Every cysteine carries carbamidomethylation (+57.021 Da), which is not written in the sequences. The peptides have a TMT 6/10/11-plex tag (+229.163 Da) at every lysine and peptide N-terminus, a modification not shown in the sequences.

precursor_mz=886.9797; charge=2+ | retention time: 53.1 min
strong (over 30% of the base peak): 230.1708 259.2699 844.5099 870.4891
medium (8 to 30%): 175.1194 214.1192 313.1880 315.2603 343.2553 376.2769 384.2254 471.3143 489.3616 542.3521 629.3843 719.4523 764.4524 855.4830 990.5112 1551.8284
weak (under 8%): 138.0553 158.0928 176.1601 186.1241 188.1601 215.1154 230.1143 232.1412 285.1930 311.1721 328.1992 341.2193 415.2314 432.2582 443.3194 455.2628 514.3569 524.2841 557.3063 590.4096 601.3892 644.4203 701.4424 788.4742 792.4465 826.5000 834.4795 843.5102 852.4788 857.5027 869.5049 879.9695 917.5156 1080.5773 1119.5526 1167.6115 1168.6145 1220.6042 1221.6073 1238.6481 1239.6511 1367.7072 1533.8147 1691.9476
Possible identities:
#1 LQASYM(+15.99)DETLK (99%)
Formula: C72[13C]8H131N15[15N]2O25S; Precursor error: +0.9 ppm; Intensity explained: 36%; Protein match: Acetyl-coenzyme A carboxylase carboxyl transferase subunit alpha (accA, O34847); Location: 277-287; Organism: Bacillus subtilis
Assignments:
ion	m/z
whole tag	230.17
a1	315.26
b1	343.26
y1	376.28
a2	443.32
b2	471.31
y2	489.36
a3	514.36
b3	542.35
y3	590.41
a4	601.39
b4	629.38
y4-18	701.44
y4	719.45
a5	764.45
b5	792.45
y5	834.48
y6-64	917.52
b7-64	990.51
y7-64	1080.58
b8-64	1119.55
y8-64	1167.61
y8-64 iso1	1168.61
b9-64	1220.60
b9-64 iso1	1221.61
y9-64	1238.65
y9-64 iso1	1239.65

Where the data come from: Taxon: Bacillus subtilis PY79. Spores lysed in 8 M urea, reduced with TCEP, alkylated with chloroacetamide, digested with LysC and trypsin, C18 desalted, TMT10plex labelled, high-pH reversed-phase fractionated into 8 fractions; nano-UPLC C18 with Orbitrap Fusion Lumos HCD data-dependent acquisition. Recorded for this sample: strain: PY79; material: mature spores; extract: high pH reversed-phase peptide fraction; fraction: 3. Proteins were cut into peptides with trypsin.